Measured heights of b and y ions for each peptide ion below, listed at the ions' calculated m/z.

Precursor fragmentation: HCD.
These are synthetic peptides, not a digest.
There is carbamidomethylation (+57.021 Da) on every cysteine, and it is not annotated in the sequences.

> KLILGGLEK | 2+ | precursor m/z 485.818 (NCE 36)
147.113 29 y1
242.186 16 b2
276.155 31 y2
355.270 16 b3
389.239 12 y3
446.261 22 y4
468.354 6 b4
503.282 84 y5
582.397 10 b6
616.366 96 y6
695.481 8 b7
729.451 100 y7
824.524 6 b8
842.535 49 y8

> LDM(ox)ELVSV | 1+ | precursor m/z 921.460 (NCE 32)
205.118 2 y2
229.118 4 b2
376.154 34 b3
505.196 100 b4
618.280 36 b5
717.349 7 b6

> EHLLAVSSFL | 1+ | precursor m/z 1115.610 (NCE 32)
267.109 60 b2
279.170 3 y2
380.193 100 b3
493.277 33 b4
564.314 59 b5
663.382 28 b6
750.414 7 b7
837.446 2 b8
984.515 2 b9

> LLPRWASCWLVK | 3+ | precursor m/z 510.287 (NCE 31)
147.113 7 y1
227.175 8 b2
246.181 6 y2
359.265 2 y3
545.345 2 y4
651.842 100 y10²⁺
708.384 5 y11²⁺
792.407 1 y6
1049.524 1 y8

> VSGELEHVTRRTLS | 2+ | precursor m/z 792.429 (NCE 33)
110.071 5 immonium H
187.108 6 b2
219.134 8 y2
244.129 5 b3
373.172 18 b4
476.283 18 y4
485.283 100 y8²⁺
549.804 10 y9²⁺
606.346 51 y10²⁺
632.841 24 b11²⁺
683.365 27 b12²⁺
699.378 11 y12²⁺
733.432 7 y6
739.907 44 b13²⁺
742.894 9 y13²⁺
752.357 19 b7
851.426 12 b8
1108.575 9 b10

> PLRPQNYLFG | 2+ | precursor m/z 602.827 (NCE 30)
211.144 3 b2
223.108 63 y2
336.192 4 y3
353.703 29 b6²⁺
367.245 11 b3
435.235 100 b7²⁺
491.777 36 b8²⁺
565.311 7 b9²⁺
592.357 6 b5
706.399 31 b6
869.463 53 b7
982.547 77 b8
994.510 2 y8
1107.595 2 y9

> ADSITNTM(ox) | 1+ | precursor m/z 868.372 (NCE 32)
166.053 67 y1
187.071 11 b2
267.101 100 y2
274.103 63 b3
381.144 21 y3
387.187 12 b4
482.192 29 y4
488.235 30 b5
602.278 13 b6
703.326 14 b7

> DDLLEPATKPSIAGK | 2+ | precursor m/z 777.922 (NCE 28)
147.113 2 y1
204.134 5 y2
231.061 4 b2
275.171 6 y3
344.145 61 b3
457.229 28 b4
485.290 28 y10²⁺
549.811 8 y11²⁺
572.340 18 y6
586.272 16 b5
606.353 8 y12²⁺
662.895 8 y13²⁺
700.435 4 y7
720.409 3 y14²⁺
801.483 5 y8
855.409 1 b8
872.520 4 y9
969.573 100 y10
1098.615 18 y11
1211.699 4 y12
1280.673 1 b12
1351.710 1 b13

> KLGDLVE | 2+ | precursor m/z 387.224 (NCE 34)
148.060 100 y1
242.186 3 b2
247.129 6 y2
299.208 5 b3
414.235 21 b4
527.319 41 b5
626.387 7 b6

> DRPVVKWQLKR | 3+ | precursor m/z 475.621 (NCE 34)
175.119 100 y1
272.135 29 b2
303.214 14 y2
365.722 29 y5²⁺
416.298 43 y3
441.253 14 b7²⁺
468.257 43 b4
544.357 71 y4
567.325 57 b5
577.364 14 y9²⁺
695.420 57 b6
730.436 57 y5

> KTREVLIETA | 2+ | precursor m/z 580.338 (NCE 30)
191.103 98 y2
307.685 2 b5²⁺
320.145 15 y3
364.227 24 b6²⁺
386.251 3 b3
420.769 48 b7²⁺
433.229 2 y4
485.290 77 b8²⁺
515.294 5 b4
535.814 61 b9²⁺
614.362 18 b5
727.446 61 b6
840.530 88 b7
930.525 3 y8
969.573 100 b8
1070.620 3 b9

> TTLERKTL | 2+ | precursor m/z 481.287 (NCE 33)
132.102 5 y1
203.103 30 b2
233.150 11 y2
323.698 3 y5²⁺
361.245 2 y3
365.216 6 b6²⁺
380.240 19 y6²⁺
415.740 17 b7²⁺
430.764 28 y7²⁺
517.346 13 y4
601.330 2 b5
646.388 53 y5
729.425 18 b6
759.472 100 y6
830.473 2 b7
860.520 18 y7